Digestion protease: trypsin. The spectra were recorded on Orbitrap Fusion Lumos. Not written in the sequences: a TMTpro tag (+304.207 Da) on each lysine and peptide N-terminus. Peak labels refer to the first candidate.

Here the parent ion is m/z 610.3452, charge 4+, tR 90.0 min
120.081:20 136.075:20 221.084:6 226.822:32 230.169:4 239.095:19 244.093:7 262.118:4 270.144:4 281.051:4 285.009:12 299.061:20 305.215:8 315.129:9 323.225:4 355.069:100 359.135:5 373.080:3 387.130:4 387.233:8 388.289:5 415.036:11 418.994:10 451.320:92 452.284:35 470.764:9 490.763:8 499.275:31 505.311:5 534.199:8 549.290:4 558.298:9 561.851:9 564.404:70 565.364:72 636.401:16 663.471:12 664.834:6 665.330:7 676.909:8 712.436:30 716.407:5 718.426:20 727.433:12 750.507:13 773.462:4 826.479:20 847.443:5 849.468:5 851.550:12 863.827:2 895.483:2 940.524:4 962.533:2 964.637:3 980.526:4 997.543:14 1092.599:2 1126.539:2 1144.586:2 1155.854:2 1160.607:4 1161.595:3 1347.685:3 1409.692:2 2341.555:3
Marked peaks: 451.320: y1 +K, 564.404: y2 +L, 663.471: y3 +V, 750.507: y4 +S, 851.550: y5 +T, 964.637: y6 +I, 452.284: b1 +F, 565.364: b2 +L, 712.436: b3 +F, 826.479: b4 +N, 940.524: b5 +N, 997.543: b6 +G, 1160.607: b7 +Y, 980.526: b6-NH3, 244.093: int(DQ), 262.118: int(FN), 315.129: int(ADQ), 120.081: immonium F, 136.075: immonium Y, 305.215: cleaved tag
ID: FLFNNGYADQITSVLK (prob. 99%)
Precursor error: +0.6 ppm
Explained intensity: 50%
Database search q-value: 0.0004
Neutral mass: 2437.352 Da